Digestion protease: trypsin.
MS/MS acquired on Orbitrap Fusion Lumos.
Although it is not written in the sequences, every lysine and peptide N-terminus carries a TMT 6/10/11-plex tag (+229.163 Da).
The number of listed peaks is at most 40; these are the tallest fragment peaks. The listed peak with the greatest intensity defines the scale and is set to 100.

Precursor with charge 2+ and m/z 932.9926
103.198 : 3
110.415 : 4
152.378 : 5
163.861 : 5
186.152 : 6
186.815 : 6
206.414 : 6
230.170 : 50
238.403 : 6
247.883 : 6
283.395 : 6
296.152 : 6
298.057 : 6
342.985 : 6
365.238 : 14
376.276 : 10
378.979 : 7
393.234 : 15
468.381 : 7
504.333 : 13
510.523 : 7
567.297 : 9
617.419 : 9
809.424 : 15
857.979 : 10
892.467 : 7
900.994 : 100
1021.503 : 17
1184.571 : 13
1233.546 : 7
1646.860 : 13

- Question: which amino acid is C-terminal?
  K, that is, lysine.

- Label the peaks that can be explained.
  {"y(1) +K": 376.28, "y(2) +Q": 504.33, "y(3) +L": 617.42, "b(1) +Y": 393.23, "b(3) +SS": 567.30, "b(5) +LE": 809.42, "b(6)-CH4SO": 892.47, "b(7)-CH4SO": 1021.50, "b(8)-CH4SO": 1184.57, "a(1)": 365.24, "prec-CH4SO^2": 900.99, "intact tag": 230.17}

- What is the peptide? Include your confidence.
  YSSLEM(+15.99)EYLQK
ID confidence: 99%
Lower-ranked matches: -

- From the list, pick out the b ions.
  b1, b3 and b5.

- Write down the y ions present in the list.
  y1, y2 and y3.

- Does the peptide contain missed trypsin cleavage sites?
  Count: 0.

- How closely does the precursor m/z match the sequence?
  Calc. m/z 932.9920, error +0.7 ppm.